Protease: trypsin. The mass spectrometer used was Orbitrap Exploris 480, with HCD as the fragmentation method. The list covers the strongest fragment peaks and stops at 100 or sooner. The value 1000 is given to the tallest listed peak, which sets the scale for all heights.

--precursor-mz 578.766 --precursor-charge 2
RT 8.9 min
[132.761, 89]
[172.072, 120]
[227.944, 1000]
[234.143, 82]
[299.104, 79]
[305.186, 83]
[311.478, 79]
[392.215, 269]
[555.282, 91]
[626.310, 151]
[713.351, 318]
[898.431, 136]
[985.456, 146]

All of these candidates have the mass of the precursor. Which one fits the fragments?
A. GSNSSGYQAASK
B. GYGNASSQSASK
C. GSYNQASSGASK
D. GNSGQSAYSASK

D. A count of matched b and y ions gives 3 for A, 3 for B, 2 for C and 9 for D.

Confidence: almost certain
Peak labels:
  172.072 b2+
  234.143 y2+
  299.104 b4-NH3+
  305.186 y3+
  392.215 y4+
  555.282 y5+
  626.310 y6+
  713.351 y7+
  898.431 y9+
  985.456 y10+